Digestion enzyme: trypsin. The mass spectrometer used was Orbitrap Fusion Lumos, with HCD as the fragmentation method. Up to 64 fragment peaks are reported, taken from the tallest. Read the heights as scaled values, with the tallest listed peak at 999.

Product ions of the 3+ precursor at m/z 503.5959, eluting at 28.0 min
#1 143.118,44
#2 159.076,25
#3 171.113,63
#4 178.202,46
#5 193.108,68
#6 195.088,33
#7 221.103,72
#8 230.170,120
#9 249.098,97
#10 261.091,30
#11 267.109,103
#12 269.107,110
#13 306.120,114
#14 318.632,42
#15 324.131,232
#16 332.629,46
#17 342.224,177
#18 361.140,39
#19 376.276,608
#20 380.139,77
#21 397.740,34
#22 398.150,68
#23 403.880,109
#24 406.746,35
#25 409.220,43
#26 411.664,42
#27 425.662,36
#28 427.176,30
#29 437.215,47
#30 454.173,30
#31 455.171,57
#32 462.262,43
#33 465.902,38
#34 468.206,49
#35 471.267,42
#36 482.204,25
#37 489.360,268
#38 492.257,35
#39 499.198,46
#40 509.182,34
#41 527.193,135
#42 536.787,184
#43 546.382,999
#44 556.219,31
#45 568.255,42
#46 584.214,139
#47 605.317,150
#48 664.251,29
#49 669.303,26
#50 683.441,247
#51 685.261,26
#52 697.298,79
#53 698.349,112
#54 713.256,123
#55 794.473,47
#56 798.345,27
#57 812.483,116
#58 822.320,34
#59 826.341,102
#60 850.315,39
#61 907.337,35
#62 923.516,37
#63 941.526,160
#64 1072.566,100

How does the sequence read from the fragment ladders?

Precursor: m/z 503.5959; charge: 3+; neutral mass: 1507.766 Da.

y series | from C-terminus | start H2O + H+ (19.018):
y1 376.276: +357.258 = K(+229.16)
y2 489.360: +113.084 = L/I
y3 546.382: +57.022 = G
y4 683.441: +137.059 = H
y5 812.483: +129.042 = E
y6 941.526: +129.043 = E
y7 1072.566: +131.040 = M
Intact peptide (MH+) less the final y ion: 436.21 = a gap (residues unknown)

b ladder from the N-terminus, baseline proton = 1.007:
b2 171.113: +170.106 = a gap consistent with A + V, or G + L/I
b4 437.215: +266.102 = a gap consistent with E + H
b5 568.255: +131.040 = M
b6 697.298: +129.043 = E
b7 826.341: +129.043 = E

These steps get as far as (170.106 Da)(266.102 Da)MEEHGLK[+229.1629], leaving the gaps open. L = Leu or Ile.

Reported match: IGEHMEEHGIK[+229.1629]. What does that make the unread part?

170.106 = IG (calculated 170.106)
266.102 = EH (calculated 266.102)
Peptide mass: 1507.766 Da (calculated).

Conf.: 0.99
Fragment annotation: 143.118 = a2+, 171.113 = b2+, 195.088 = internal-HG, 230.170 = cleaved tag, 249.098 = internal-EH-H2O, 261.091 = internal-ME, 267.109 = internal-EH, 269.107 = internal-HM, 306.120 = internal-GEH-H2O, 324.131 = internal-GEH, 342.224 = y4++, 376.276 = y1+, 380.139 = internal-EHM-H2O, 397.740 = y5-H2O++, 398.150 = internal-EHM, 403.880 = y8+++, 406.746 = y5++, 409.220 = a4+, 437.215 = b4+, 455.171 = internal-GEHM, 462.262 = y6-H2O++, 465.902 = y10+++, 471.267 = y6++, 482.204 = b8++, 489.360 = y2+, 527.193 = internal-EHME, 536.787 = y7++, 546.382 = y3+, 568.255 = b5+, 605.317 = y8++, 669.303 = a6+, 683.441 = y4+, 697.298 = b6+, 698.349 = y10++, 794.473 = y5-H2O+, 798.345 = a7+, 812.483 = y5+, 826.341 = b7+, 923.516 = y6-H2O+, 941.526 = y6+, 1072.566 = y7+